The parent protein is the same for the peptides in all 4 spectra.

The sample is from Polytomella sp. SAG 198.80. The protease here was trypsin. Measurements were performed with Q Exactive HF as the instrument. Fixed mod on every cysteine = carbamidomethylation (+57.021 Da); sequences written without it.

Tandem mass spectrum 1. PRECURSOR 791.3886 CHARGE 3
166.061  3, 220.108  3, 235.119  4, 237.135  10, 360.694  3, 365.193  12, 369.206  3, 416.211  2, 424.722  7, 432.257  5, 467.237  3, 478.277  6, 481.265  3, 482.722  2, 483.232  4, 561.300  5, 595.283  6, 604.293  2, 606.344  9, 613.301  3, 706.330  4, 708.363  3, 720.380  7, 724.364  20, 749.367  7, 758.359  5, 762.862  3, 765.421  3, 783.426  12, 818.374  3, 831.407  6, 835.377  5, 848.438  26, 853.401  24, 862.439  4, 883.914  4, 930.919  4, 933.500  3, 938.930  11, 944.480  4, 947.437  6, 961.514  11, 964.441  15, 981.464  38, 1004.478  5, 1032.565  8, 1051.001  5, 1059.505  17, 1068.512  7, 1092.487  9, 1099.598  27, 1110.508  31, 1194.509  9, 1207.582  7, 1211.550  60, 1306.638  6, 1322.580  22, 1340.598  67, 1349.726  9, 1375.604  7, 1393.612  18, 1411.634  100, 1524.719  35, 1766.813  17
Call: VHQIQNQLAETEQEYEREK
Estimated confidence: 0.99
Fragment ions:
| m/z | ion |
|---|---|
| 237.135 | b2 |
| 360.694 | b6^2+ |
| 365.193 | b3 |
| 416.211 | b7-NH3^2+ |
| 424.722 | b7^2+ |
| 432.257 | y3 |
| 478.277 | b4 |
| 481.265 | b8^2+ |
| 482.722 | y7-NH3^2+ |
| 561.300 | y4 |
| 720.380 | b6 |
| 724.364 | y5 |
| 762.862 | y12^2+ |
| 818.374 | y13-NH3^2+ |
| 831.407 | b7-NH3 |
| 848.438 | b7 |
| 853.401 | y6 |
| 883.914 | y14^2+ |
| 938.930 | y15-H2O^2+ |
| 961.514 | b8 |
| 964.441 | y7-NH3 |
| 981.464 | y7 |
| 1004.478 | y16^2+ |
| 1032.565 | b9 |
| 1059.505 | y17-H2O^2+ |
| 1068.512 | y17^2+ |
| 1092.487 | y8-H2O |
| 1110.508 | y8 |
| 1211.550 | y9 |
| 1322.580 | y10-H2O |
| 1340.598 | y10 |
| 1411.634 | y11 |
| 1524.719 | y12 |
| 1766.813 | y14 |

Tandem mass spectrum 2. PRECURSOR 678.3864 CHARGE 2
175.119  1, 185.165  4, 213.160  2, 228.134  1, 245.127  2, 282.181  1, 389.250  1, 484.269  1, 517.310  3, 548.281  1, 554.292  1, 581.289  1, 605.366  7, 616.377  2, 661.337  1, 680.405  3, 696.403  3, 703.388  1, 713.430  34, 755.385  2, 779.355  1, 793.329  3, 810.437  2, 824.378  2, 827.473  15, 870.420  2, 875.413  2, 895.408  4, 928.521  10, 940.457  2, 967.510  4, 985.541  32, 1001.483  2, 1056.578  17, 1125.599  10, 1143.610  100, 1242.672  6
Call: IVSAGTNPVQLTR
Estimated confidence: 0.99
Fragment ions:
| m/z | ion |
|---|---|
| 175.119 | y1 |
| 185.165 | a2 |
| 213.160 | b2 |
| 228.134 | internal VQ |
| 282.181 | b3-H2O |
| 389.250 | y3 |
| 484.269 | y9-H2O^2+ |
| 517.310 | y4 |
| 616.377 | y5 |
| 696.403 | y6-NH3 |
| 713.430 | y6 |
| 827.473 | y7 |
| 928.521 | y8 |
| 985.541 | y9 |
| 1056.578 | y10 |
| 1125.599 | y11-H2O |
| 1143.610 | y11 |
| 1242.672 | y12 |

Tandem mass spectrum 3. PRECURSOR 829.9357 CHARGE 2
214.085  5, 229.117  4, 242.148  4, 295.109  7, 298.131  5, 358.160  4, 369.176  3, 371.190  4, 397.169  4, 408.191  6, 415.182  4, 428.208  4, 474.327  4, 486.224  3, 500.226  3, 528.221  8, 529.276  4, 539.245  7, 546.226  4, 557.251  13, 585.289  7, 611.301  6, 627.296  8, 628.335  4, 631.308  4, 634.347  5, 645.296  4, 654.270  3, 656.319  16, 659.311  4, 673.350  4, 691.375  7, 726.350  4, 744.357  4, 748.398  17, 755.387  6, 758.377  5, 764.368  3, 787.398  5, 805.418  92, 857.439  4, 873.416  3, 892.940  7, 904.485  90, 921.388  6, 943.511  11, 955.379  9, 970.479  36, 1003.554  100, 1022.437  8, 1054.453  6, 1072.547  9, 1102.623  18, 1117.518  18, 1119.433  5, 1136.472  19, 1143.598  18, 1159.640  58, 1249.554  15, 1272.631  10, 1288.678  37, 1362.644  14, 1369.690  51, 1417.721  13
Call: AAVEEGVVVGGGCTLLK
Estimated confidence: 0.99
Fragment ions:
| m/z | ion |
|---|---|
| 229.117 | internal VE |
| 242.148 | b3 |
| 358.160 | internal VEE |
| 371.190 | b4 |
| 415.182 | internal VEEG |
| 474.327 | y4 |
| 500.226 | b5 |
| 539.245 | b6-H2O |
| 557.251 | b6 |
| 656.319 | b7 |
| 691.375 | y6 |
| 748.398 | y7 |
| 755.387 | b8 |
| 805.418 | y8 |
| 904.485 | y9 |
| 1003.554 | y10 |
| 1102.623 | y11 |
| 1159.640 | y12 |
| 1288.678 | y13 |
| 1417.721 | y14 |

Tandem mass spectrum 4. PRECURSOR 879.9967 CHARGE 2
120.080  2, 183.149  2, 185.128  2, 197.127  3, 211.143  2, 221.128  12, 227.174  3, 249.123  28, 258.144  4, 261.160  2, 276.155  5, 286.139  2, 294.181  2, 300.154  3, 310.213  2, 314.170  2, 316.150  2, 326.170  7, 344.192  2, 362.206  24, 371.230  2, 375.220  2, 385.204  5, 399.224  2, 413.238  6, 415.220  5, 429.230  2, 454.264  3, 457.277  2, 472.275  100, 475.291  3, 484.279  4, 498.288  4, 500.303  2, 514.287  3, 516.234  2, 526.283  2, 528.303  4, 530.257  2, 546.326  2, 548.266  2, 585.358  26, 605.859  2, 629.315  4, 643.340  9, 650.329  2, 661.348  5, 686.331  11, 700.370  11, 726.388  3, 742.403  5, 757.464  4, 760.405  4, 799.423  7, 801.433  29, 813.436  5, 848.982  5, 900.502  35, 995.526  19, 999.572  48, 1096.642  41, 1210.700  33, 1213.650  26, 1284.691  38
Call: TFLLADVVVTDIPVEK
Estimated confidence: 0.99
Fragment ions:
| m/z | ion |
|---|---|
| 120.080 | immonium F |
| 183.149 | internal IP-CO |
| 185.128 | internal LA |
| 197.127 | internal PV |
| 211.143 | internal IP |
| 221.128 | a2 |
| 227.174 | internal LL |
| 249.123 | b2 |
| 258.144 | y2-H2O |
| 261.160 | internal FL |
| 276.155 | y2 |
| 286.139 | internal ADV |
| 300.154 | internal LAD |
| 310.213 | internal IPV |
| 314.170 | internal DVV |
| 316.150 | internal VTD |
| 326.170 | internal DIP |
| 344.192 | b3-H2O |
| 362.206 | b3 |
| 375.220 | y3 |
| 385.204 | internal ADVV |
| 399.224 | internal LADV |
| 413.238 | internal LLAD |
| 415.220 | internal VVTD |
| 429.230 | internal VTDI |
| 454.264 | y4-H2O |
| 457.277 | b4-H2O |
| 472.275 | y4 |
| 475.291 | b4 |
| 546.326 | b5 |
| 585.358 | y5 |
| 643.340 | b6-H2O |
| 661.348 | b6 |
| 742.403 | b7-H2O |
| 801.433 | y7 |
| 900.502 | y8 |
| 999.572 | y9 |
| 1284.691 | y12 |

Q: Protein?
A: Uncharacterized protein (PPAR00522_LOCUS17685, A0A7S0VJG3, Polytomella parva).

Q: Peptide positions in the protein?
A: IVSAGTNPVQLTR (141-153), VHQIQNQLAETEQEYEREK (381-399), AAVEEGVVVGGGCTLLK (440-456), TFLLADVVVTDIPVEK (552-567).

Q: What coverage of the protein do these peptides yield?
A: They account for 65 of the protein's 585 residues (11%).